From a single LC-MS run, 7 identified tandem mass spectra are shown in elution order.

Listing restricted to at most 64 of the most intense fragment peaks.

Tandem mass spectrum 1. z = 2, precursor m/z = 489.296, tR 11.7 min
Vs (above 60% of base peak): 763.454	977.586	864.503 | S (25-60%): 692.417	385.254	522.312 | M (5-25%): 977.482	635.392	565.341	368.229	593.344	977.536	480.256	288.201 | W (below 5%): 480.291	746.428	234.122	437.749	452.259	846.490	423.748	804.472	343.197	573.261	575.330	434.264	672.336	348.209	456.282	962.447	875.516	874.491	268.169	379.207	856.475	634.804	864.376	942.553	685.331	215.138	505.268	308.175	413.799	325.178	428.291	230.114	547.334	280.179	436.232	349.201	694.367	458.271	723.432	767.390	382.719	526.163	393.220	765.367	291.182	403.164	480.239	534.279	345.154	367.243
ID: LTAGLHPIR (prob. 99%)
Theoretical neutral mass: 976.5818 Da
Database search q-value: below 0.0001
Measured neutral mass: 976.577 Da
Matched peaks: 288.201 -> y2+; 385.254 -> y3+; 522.312 -> y4+; 635.392 -> y5+; 692.417 -> y6+; 763.454 -> y7+; 864.503 -> y8+; 215.138 -> b2+; 343.197 -> b4+; 456.282 -> b5+; 593.344 -> b6+; 367.243 -> y3-H2O+; 368.229 -> y3-NH3+; 746.428 -> y7-NH3+; 846.490 -> y8-H2O+; 423.748 -> y8-H2O++; 268.169 -> b3-H2O+; 575.330 -> b6-H2O+; 565.341 -> a6+; 480.291 -> precursor-H2O++; 977.586 -> precursor+; 230.114 -> int(TAG); 379.207 -> int(AGLH)

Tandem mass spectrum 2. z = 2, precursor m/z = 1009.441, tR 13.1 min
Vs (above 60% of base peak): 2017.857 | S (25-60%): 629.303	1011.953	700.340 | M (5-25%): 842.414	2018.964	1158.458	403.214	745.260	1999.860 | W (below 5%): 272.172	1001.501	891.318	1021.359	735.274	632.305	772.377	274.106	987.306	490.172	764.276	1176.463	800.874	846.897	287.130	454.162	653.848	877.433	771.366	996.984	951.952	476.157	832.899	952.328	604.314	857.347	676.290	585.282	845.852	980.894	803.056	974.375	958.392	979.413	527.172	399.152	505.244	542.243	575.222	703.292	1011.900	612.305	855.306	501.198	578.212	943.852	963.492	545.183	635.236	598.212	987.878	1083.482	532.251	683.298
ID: DSDTASGEQEGVAAAPEMPR (prob. 90%)
Theoretical neutral mass: 2016.8695 Da
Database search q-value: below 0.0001
Measured neutral mass: 2016.867 Da
Matched peaks: 272.172 -> y2+; 403.214 -> y3+; 532.251 -> y4+; 629.303 -> y5+; 700.340 -> y6+; 771.366 -> y7+; 842.414 -> y8+; 490.172 -> b5+; 891.318 -> b9+; 1176.463 -> b12+; 745.260 -> b8-H2O+; 1158.458 -> b12-H2O+; 2017.857 -> precursor+

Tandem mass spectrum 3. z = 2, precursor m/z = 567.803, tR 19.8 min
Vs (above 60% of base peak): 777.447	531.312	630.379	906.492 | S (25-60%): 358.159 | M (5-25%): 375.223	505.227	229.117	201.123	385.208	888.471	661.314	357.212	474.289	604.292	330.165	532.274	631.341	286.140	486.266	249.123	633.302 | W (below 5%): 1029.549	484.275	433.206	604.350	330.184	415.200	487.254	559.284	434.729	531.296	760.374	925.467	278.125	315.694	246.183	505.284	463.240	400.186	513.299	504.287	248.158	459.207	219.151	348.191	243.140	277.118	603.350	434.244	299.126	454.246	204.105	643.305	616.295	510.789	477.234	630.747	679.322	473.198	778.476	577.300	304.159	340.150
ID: DLEFVGVEVK (prob. 99%)
Theoretical neutral mass: 1133.5968 Da
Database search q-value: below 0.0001
Measured neutral mass: 1133.591 Da
Matched peaks: 246.183 -> y2+; 375.223 -> y3+; 474.289 -> y4+; 531.312 -> y5+; 630.379 -> y6+; 315.694 -> y6++; 777.447 -> y7+; 906.492 -> y8+; 229.117 -> b2+; 358.159 -> b3+; 505.227 -> b4+; 604.292 -> b5+; 661.314 -> b6+; 760.374 -> b7+; 357.212 -> y3-H2O+; 513.299 -> y5-H2O+; 888.471 -> y8-H2O+; 340.150 -> b3-H2O+; 643.305 -> b6-H2O+; 201.123 -> a2+; 330.165 -> a3+; 477.234 -> a4+; 559.284 -> precursor-NH3++; 249.123 -> int(EF-CO); 277.118 -> int(EF); 286.140 -> int(GVE); 385.208 -> int(VGVE); 433.206 -> int(EFVG)

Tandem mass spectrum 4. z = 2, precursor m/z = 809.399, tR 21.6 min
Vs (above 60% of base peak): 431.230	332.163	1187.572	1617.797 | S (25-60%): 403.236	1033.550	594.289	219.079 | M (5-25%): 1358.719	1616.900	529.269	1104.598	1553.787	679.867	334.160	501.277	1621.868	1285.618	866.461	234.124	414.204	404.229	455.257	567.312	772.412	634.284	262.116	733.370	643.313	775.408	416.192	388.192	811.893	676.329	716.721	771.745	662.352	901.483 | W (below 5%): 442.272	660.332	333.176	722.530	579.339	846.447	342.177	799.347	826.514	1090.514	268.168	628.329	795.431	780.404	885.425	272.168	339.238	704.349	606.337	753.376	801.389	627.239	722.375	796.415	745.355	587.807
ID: AM[Oxidation]LVPDEIVNDMVR (prob. 99%)
Theoretical neutral mass: 1616.7902 Da
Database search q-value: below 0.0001
Measured neutral mass: 1616.783 Da
Matched peaks: 733.370 -> y6+; 846.447 -> y7+; 1090.514 -> y9+; 1187.572 -> y10+; 594.289 -> y10++; 219.079 -> b2+; 332.163 -> b3+; 431.230 -> b4+; 643.313 -> b6+; 885.425 -> b8+; 403.236 -> a4+; 1617.797 -> precursor+

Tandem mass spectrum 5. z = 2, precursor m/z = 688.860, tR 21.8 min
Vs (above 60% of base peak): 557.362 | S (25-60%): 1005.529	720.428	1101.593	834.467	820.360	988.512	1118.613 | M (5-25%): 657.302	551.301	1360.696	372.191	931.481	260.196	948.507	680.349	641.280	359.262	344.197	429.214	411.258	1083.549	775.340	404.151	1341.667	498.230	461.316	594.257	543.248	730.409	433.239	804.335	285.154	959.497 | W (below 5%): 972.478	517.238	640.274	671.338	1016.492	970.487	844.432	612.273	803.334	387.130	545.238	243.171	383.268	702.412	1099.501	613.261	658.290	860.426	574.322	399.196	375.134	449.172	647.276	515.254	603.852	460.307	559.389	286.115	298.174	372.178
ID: [Gln->pyro-Glu]-QFIGNNYPTVLK (prob. 99%)
Theoretical neutral mass: 1375.7136 Da
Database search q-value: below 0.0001
Measured neutral mass: 1375.705 Da
Matched peaks: 260.196 -> y2+; 359.262 -> y3+; 460.307 -> y4+; 557.362 -> y5+; 720.428 -> y6+; 834.467 -> y7+; 948.507 -> y8+; 1005.529 -> y9+; 1118.613 -> y10+; 372.191 -> b3+; 429.214 -> b4+; 543.248 -> b5+; 657.302 -> b6+; 820.360 -> b7+; 243.171 -> y2-NH3+; 702.412 -> y6-H2O+; 931.481 -> y8-NH3+; 988.512 -> y9-NH3+; 1101.593 -> y10-NH3+; 551.301 -> y10-NH3++; 640.274 -> b6-NH3+; 803.334 -> b7-NH3+; 1099.501 -> b10-H2O+; 344.197 -> a3+; 515.254 -> a5+; 680.349 -> precursor-NH3++; 285.154 -> int(IGN); 286.115 -> int(GNN); 298.174 -> int(PTV); 399.196 -> int(IGNN); 411.258 -> int(PTVL); 449.172 -> int(GNNY)

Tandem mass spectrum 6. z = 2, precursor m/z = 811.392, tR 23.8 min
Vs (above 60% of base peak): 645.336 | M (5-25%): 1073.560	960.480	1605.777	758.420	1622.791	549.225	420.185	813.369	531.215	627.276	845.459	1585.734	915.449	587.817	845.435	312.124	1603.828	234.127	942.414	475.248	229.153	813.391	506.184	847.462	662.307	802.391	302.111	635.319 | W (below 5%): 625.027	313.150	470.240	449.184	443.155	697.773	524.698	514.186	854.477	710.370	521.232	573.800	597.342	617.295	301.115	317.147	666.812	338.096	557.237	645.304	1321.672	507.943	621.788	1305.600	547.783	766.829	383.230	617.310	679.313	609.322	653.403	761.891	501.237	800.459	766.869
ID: ADNFTLDSLPELMR (prob. 99%)
Theoretical neutral mass: 1620.7818 Da
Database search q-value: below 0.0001
Measured neutral mass: 1620.769 Da
Matched peaks: 645.336 -> y5+; 758.420 -> y6+; 845.459 -> y7+; 960.480 -> y8+; 1073.560 -> y9+; 587.817 -> y10++; 1321.672 -> y11+; 301.115 -> b3+; 549.225 -> b5+; 662.307 -> b6+; 766.869 -> y13-H2O++; 531.215 -> b5-H2O+; 521.232 -> a5+; 802.391 -> precursor-H2O++

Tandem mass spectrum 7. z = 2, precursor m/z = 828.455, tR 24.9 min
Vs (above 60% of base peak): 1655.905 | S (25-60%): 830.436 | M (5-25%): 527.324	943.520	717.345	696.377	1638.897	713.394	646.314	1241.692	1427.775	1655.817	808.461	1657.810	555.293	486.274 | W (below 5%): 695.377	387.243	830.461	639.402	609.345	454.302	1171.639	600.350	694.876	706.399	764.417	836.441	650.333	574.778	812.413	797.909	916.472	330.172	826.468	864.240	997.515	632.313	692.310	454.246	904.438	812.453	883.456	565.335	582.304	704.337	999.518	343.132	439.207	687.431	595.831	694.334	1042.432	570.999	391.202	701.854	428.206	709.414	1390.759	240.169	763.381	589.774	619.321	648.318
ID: GPIFANLILADEINR (prob. 99%)
Theoretical neutral mass: 1654.9043 Da
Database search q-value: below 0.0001
Measured neutral mass: 1654.895 Da
Matched peaks: 646.314 -> y5+; 717.345 -> y6+; 830.436 -> y7+; 943.520 -> y8+; 1241.692 -> y11+; 694.876 -> y12++; 486.274 -> b5+; 713.394 -> b7+; 826.468 -> b8+; 812.413 -> y7-H2O+; 582.304 -> b6-H2O+; 695.377 -> b7-H2O+; 696.377 -> b7-NH3+; 808.461 -> b8-H2O+; 240.169 -> a3+; 1655.905 -> precursor+; 454.302 -> int(NLIL)

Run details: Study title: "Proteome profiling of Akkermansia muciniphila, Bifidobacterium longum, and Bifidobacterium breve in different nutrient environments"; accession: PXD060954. Species sampled: Akkermansia muciniphila ATCC BAA-835. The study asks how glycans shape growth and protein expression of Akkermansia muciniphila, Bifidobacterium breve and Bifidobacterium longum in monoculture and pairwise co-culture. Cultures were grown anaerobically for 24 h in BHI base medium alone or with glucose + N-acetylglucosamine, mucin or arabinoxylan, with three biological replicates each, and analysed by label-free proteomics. Conditions of this sample: strain: ATCC BAA-835; treatment: monoculture; medium: BHI base medium; material: cell pellet; time: 24 h. Cleaved with trypsin. Analysis was carried out on timsTOF Pro.